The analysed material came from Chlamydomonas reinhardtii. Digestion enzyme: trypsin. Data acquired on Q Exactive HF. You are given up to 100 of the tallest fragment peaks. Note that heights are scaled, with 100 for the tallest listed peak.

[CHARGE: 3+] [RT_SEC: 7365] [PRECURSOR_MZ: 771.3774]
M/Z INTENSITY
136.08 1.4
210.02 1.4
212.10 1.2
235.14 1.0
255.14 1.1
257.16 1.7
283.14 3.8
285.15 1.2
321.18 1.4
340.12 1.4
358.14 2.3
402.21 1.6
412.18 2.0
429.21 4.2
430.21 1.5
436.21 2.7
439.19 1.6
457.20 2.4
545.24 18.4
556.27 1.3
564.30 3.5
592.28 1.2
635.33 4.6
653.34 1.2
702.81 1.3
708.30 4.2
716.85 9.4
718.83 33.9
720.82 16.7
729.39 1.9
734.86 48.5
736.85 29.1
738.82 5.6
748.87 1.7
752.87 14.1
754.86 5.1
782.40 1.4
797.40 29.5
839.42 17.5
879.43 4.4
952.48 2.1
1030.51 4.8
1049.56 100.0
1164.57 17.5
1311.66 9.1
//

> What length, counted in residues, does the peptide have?
Length: 24 residues.

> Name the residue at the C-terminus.
K, that is, lysine.

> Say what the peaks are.
136.08 imm(Y) | 212.10 int PGG | 283.14 int PGGA | 285.15 int AGGV | 321.18 y3+ | 340.12 b5-H2O+ | 358.14 b5+ | 429.21 a6+ | 430.21 int PGGAF | 436.21 y4+ | 439.19 b6-H2O+ | 457.20 b6+ | 545.24 int PGGAFD | 556.27 b7+ | 564.30 y5+ | 635.33 y6+ | 748.87 y15++ | 782.40 y7+ | 797.40 y16++ | 839.42 y8+ | 1049.56 y10+ | 1164.57 y11+ | 1311.66 y12+

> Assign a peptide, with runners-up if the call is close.
* GDAGGVVYPGGAFDPLGFAKDSSK, probability 0.99

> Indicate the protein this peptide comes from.
Chlorophyll a-b binding protein, chloroplastic (Lhca1, Q05093), residues 146 to 169; the same sequence is also encoded elsewhere (other genes: 1).

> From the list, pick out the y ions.
y3, y4, y5, y6, y7, y8, y10, y11, y12, y15 and y16.

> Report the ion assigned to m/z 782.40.
The signal at m/z 782.40 corresponds to y7+, namely the last 7 residues (FAKDSSK), charge 1+.

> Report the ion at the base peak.
The peak at m/z 1049.56 is assigned to y10+, which represents the last 10 residues (PLGFAKDSSK), charge 1+.